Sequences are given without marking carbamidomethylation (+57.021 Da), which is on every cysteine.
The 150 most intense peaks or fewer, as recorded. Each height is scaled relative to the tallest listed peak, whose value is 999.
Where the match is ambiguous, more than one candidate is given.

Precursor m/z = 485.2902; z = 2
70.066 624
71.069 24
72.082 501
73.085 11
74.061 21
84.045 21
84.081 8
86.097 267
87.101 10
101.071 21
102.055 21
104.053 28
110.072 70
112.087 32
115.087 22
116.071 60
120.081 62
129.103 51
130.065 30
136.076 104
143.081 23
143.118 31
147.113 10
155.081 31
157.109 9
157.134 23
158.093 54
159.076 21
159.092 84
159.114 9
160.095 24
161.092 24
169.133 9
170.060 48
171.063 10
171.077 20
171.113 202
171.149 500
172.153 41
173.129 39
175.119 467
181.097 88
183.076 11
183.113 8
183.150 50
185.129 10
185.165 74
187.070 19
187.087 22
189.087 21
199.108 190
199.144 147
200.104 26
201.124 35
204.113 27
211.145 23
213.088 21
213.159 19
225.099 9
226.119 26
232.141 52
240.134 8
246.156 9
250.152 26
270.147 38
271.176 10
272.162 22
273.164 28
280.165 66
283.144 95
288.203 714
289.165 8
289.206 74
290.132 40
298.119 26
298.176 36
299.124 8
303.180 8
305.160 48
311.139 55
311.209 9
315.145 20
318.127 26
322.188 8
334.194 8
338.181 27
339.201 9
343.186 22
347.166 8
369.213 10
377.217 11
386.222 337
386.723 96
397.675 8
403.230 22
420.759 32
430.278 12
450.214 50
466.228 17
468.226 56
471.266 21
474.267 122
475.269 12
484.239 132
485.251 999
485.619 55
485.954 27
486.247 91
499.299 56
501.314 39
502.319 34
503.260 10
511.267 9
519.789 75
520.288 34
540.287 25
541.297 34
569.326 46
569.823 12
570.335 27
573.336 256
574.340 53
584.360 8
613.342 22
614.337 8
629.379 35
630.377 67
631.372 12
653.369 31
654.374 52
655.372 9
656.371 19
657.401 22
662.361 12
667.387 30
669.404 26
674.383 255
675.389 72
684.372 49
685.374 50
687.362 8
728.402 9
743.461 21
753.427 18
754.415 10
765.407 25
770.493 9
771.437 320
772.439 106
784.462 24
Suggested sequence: VVPTVADIR (confidence 0.99)
Modifications: none
Chemical formula: C43H76N12O13
Calculated mass: 968.5655 Da
Matched intensity: 60%
Cleavages seen: 7 of 8
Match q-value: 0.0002
Protein's organism: Frankia alni
Stretches of unproven order: none
Peak identities:
y2: 288.203
P immonium: 70.066
V immonium: 72.082
a2: 171.149
y1: 175.119
y7++: 386.222
y7: 771.437
L/I immonium: 86.097
y5: 573.336
y6: 674.383
VA internal: 171.113
PT internal: 199.108
b2: 199.144
PTVAD internal: 484.239
y4: 474.267
y7 isotope: 772.439
y7++ isotope: 386.723
PT-H2O internal: 181.097
y2 isotope: 289.206
y6 isotope: 675.389
VPT-H2O internal: 280.165
y1-NH3: 158.093
y5 isotope: 574.340
a2 isotope: 172.153
TV-CO internal: 173.129
VPT internal: 298.176
TV internal: 201.124
R-NH3 immonium: 112.087
VA-CO internal: 143.118
P immonium isotope: 71.069
y3: 403.230
TVA internal: 272.162
AD-CO internal: 159.076
T immonium: 74.061
y6-H2O: 656.371
AD internal: 187.070
y7-H2O: 753.427
y4 isotope: 475.269
y7-H2O++: 377.217
V immonium isotope: 73.085
y2-NH3: 271.176
PTVA internal: 369.213
y7-NH3: 754.415
L/I immonium isotope: 87.101
y1-H2O: 157.109
TV-H2O internal: 183.113

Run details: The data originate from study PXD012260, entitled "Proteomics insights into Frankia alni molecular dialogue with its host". This sample is of Frankia alni ACN14a origin. Proteins briefly run into SDS-PAGE, excised as a single band, trypsin-digested; peptides analysed by nanoLC-MS/MS on a Q Exactive HF. The sample: strain: ACN14a. Digestion: trypsin.